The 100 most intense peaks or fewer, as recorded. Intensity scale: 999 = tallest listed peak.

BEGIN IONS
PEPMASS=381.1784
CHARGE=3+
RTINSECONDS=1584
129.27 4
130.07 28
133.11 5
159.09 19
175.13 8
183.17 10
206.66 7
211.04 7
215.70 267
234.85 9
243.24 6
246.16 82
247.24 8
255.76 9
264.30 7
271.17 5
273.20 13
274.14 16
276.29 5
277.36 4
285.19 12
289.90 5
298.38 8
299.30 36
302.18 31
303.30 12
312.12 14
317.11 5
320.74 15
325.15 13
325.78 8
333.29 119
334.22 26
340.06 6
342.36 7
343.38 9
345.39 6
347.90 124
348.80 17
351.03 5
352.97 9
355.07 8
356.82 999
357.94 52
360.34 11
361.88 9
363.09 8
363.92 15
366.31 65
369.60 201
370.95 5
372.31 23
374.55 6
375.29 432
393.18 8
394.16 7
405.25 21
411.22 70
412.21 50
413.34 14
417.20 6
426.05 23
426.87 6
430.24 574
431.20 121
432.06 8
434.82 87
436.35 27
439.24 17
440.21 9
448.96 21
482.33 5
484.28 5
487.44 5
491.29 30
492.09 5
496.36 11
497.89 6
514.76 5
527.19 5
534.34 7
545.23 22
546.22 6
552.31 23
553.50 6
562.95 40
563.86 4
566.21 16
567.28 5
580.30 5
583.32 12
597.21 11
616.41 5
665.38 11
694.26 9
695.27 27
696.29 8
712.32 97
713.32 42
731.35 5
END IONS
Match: C[Carbamidomethyl]LHWDPSAR
Chance of being right: 99%
Mods: carbamidomethylation on C1; Calculated monoisotopic mass: 1140.5135 Da; Explained intensity: 73%; Bonds covered: 7 of 8; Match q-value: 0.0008; Stretches of unproven order: A8-R9
Peak labels:
  215.70 y4 2+
  246.16 y2
  299.30 b4 2+
  333.29 y3
  347.90 b5-H2O 2+
  356.82 b5 2+
  366.31 y6 2+
  375.29 precursor-H2O 3+
  405.25 b6 2+
  411.22 b3
  430.24 y4
  431.20 y4 isotope
  434.82 y7 2+
  448.96 b7 2+
  491.29 y8 2+
  545.23 y5
  546.22 y5 isotope
  712.32 b5

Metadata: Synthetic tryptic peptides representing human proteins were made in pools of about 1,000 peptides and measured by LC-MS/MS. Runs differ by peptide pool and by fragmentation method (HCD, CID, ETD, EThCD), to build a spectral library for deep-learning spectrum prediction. These are CID spectra acquired on Orbitrap Fusion ETD. MS2 resolution: low (0.5 m/z tolerance). Origin: chemical peptide synthesis.